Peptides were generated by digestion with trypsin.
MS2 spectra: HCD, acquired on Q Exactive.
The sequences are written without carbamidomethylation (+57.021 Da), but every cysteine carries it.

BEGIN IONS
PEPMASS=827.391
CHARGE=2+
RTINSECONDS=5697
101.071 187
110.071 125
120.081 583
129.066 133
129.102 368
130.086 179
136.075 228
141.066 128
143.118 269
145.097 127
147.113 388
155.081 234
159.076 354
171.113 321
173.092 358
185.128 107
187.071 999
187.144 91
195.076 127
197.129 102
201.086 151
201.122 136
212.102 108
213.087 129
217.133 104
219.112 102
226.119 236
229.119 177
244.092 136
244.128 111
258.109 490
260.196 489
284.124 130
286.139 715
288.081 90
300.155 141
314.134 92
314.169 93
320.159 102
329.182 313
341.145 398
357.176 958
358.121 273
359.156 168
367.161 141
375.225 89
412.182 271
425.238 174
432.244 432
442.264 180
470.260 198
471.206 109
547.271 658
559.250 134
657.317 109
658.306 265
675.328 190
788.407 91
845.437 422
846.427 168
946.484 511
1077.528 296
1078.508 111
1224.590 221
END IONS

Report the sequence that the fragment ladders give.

Precursor m/z = 827.391, charge = 2+, neutral mass = 1652.767 Da.

We read the y series from the C-terminus, starting from water plus a proton (19.018):
y1 147.113: +128.095 = K
y2 260.196: +113.083 = L/I
y3 375.225: +115.029 = D
y4 432.244: +57.019 = G
y5 547.271: +115.027 = a mass that would fit D
y6 675.328: +128.057 = Q
y7 788.407: +113.079 = L/I
y8 845.437: +57.030 = G
y9 946.484: +101.047 = T
y10 1077.528: +131.044 = M
y11 1224.590: +147.062 = F
Mass difference, last y ion to MH+: 429.18 = residues left unassigned

b ladder (N-terminus first), start = proton (1.007):
b 187.071: +186.064 = possibly W, or A + D, or E + G
b 258.109: +71.038 = A
b 359.156: +101.047 = T

b 359.156 plus y 1224.590 differs from the neutral mass plus two protons by 71.04 = A

The steps fix <gap 186.064>ATAFMTGLQ<gap 115.027>GDLK, where a mass stands for residues that they leave open. I and L are not distinguished.

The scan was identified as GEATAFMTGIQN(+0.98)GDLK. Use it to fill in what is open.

- GE: calculated 186.064, observed 186.064
- N(+0.98): calculated 115.027, observed 115.027
Calculated mass 1652.772 Da; observed 1652.767 Da.

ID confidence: 99%
Fragment assignments: 147.113: y1; 260.196: y2; 375.225: y3; 432.244: y4; 547.271: y5; 675.328: y6; 788.407: y7; 845.437: y8; 946.484: y9; 1077.528: y10; 1224.590: y11; 187.071: b2; 258.109: b3; 359.156: b4; 129.102: y1-18; 130.086: y1-17; 657.317: y6-18; 658.306: y6-17; 341.145: b4-18; 412.182: b5-18; 559.250: b6-18; 159.076: a2; 143.118: GI-28 internal; 145.097: AT-28 internal; 155.081: AT-18 internal; 171.113: GI internal; 173.092: AT internal; 201.086: EA internal; 201.122: DL-28 internal; 219.112: AF internal; 226.119: ATA-18 internal; 229.119: DL internal; 244.092: QN(+0.98) internal; 244.128: ATA internal; 286.139: GDL internal; 288.081: N(+0.98)GD internal; 320.159: TAF internal; 357.176: IQN(+0.98) internal; 101.071: immonium Q; 120.081: immonium F